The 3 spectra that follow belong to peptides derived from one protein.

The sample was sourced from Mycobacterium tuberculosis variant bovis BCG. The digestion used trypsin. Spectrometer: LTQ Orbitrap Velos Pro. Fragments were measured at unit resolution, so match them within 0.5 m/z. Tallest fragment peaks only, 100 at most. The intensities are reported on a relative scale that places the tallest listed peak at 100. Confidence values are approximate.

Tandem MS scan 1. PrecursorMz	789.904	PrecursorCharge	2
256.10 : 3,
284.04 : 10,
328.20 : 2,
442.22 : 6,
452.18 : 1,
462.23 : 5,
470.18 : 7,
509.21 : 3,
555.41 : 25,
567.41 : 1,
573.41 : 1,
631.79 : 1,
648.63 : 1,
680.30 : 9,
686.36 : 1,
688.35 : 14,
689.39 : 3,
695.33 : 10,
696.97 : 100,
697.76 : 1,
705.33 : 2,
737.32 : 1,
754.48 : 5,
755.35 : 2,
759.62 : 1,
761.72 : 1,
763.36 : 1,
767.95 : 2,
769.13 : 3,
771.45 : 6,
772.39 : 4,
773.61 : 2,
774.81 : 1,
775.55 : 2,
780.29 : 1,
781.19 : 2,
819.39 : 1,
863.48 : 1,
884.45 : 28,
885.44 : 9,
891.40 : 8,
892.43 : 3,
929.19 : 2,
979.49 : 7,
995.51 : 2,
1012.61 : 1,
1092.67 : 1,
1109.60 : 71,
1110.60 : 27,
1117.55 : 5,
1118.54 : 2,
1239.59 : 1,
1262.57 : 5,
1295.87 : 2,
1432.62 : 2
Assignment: GEPWPQPVPEPAFK
Estimated probability: 99%
Peak labels: 462.23: y4, 688.35: y6 +PE, 884.45: y8 +PV, 1109.60: y10 +PQ, 555.41: y10++, 696.97: y12++ +PW, 284.04: b3 +GEP, 470.18: b4 +W, 695.33: b6 +PQ, 891.40: b8 +PV, 1117.55: b10 +PE, 1432.62: b13 +PAF, 256.10: a3, 442.22: a4, 689.39: y6 M+1, 885.44: y8 M+1, 892.43: b8 M+1, 1110.60: y10 M+1, 1118.54: b10 M+1

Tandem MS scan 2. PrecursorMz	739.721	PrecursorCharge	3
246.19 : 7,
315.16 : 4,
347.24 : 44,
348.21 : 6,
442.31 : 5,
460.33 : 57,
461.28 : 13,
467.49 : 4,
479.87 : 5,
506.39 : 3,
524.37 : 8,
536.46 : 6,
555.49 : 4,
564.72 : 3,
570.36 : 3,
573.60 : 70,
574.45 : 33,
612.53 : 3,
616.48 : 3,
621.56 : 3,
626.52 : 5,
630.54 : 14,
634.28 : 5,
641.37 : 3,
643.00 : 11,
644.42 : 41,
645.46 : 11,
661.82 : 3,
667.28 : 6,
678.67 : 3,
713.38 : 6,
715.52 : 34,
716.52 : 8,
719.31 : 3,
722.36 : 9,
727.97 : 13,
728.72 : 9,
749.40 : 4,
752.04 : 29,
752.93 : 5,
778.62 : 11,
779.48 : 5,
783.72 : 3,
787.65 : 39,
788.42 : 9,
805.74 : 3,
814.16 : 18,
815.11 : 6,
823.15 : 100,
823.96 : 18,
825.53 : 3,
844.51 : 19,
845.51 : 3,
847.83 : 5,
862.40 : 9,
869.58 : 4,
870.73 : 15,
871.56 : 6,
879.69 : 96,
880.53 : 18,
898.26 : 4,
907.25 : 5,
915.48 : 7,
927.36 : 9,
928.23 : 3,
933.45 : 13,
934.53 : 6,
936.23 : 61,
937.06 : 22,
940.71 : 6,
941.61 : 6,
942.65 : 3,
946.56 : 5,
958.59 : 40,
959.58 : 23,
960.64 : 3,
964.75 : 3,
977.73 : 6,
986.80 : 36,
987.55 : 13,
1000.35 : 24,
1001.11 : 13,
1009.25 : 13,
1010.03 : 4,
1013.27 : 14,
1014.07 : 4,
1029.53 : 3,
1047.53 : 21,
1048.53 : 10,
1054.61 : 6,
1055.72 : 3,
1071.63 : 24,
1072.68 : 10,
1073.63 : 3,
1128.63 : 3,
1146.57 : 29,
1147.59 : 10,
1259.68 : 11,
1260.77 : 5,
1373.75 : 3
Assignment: TVGM(+15.99)TGADLANVINEAALLTAR
Estimated probability: 99%
Peak labels: 246.19: y2 +AR, 347.24: y3 +T, 460.33: y4 +L, 644.42: y6 +AL, 715.52: y7 +A, 844.51: y8 +E, 958.59: y9 +N, 1071.63: y10 +I, 643.00: y12++ +NV, 907.25: y18++, 1009.25: y20++ +GM(+15.99), 506.39: b5, 634.28: b7 +GA, 749.40: b8 +D, 862.40: b9 +L, 933.45: b10 +A, 1047.53: b11 +N, 524.37: b11++, 1146.57: b12 +V, 1259.68: b13 +I, 630.54: b13++, 1373.75: b14 +N, 752.04: b15++ +E, 787.65: b16++ +A, 823.15: b17++ +A, 879.69: b18++ +L, 936.23: b19++ +L, 986.80: b20++ +T, 442.31: y4-H2O, 555.49: y5-H2O, 626.52: y6-H2O, 1054.61: y10-NH3, 915.48: b10-H2O, 1029.53: b11-H2O, 778.62: b16-H2O++, 814.16: b17-H2O++, 870.73: b18-H2O++, 1013.27: b21-H2O++, 573.60: y5 or b12++, 461.28: y4 M+1, 645.46: y6 M+1, 716.52: y7 M+1, 845.51: y8 M+1, 934.53: b10 M+1, 959.58: y9 M+1, 1048.53: b11 M+1, 1055.72: y10-NH3 M+1, 1072.68: y10 M+1, 1147.59: b12 M+1, 1260.77: b13 M+1

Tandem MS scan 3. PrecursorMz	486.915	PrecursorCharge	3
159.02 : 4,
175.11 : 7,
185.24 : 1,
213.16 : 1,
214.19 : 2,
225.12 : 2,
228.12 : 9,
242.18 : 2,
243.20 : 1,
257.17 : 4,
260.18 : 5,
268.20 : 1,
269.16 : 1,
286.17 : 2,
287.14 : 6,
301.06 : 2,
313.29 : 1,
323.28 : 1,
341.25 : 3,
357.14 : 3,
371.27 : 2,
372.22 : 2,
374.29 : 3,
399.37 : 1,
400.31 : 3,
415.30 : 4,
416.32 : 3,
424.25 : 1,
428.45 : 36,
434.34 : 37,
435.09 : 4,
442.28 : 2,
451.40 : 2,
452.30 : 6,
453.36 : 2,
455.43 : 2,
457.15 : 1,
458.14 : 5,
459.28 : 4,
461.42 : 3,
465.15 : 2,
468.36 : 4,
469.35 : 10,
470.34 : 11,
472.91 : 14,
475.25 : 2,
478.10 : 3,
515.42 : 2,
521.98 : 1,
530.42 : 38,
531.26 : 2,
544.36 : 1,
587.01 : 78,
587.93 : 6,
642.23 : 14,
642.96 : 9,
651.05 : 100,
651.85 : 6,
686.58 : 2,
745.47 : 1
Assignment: SAQIDDREQQLR
Estimated probability: 99%
Peak labels: 175.11: y1 +R, 415.30: y6++, 472.91: y7++ +D, 530.42: y8++ +D, 587.01: y9++ +I, 651.05: y10++ +Q, 434.34: y10+++, 686.58: y11++ +A, 159.02: b2 +SA, 287.14: b3 +Q, 400.31: b4 +I, 515.42: b5 +D, 642.96: b11++

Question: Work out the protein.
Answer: ATP-dependent zinc metalloprotease FtsH (ftsH, P9WQN3).

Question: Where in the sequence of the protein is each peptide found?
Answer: SAQIDDREQQLR (52-63), TVGMTGADLANVINEAALLTAR (364-385), GEPWPQPVPEPAFK (639-652).

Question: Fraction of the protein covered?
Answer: Coverage by residue: 48 of 760 (6%).